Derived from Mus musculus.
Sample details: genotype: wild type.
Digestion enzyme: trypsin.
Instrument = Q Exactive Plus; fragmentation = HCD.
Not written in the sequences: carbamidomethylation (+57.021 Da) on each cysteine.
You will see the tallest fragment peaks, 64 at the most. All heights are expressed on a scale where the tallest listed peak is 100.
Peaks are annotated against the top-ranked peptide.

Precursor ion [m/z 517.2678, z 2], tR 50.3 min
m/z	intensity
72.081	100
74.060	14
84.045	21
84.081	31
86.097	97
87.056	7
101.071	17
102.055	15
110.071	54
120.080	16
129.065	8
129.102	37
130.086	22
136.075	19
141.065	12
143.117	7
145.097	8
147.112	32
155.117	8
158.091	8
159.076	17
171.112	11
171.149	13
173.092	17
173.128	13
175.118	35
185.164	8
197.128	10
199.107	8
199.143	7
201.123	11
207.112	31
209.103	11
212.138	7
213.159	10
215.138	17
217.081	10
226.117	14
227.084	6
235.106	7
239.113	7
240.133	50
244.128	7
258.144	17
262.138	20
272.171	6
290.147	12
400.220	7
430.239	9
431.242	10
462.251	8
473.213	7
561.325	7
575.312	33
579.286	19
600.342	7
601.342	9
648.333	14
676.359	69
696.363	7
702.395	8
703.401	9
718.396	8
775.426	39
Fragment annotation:
mz,ion
147.112,y1
262.138,y2
462.251,y4
561.325,y5
400.220,y7++
235.106,b2
473.213,b4
129.102,y1-H2O
130.086,y1-NH3
244.128,y2-H2O
207.112,a2
72.081,imm V
74.060,imm T
84.081,imm K-NH3
86.097,imm L/I
110.071,imm H
120.080,imm F
Call: SFTHVSIN(+0.98)K
Probability: 0.55
Neutral mass: 1032.521 Da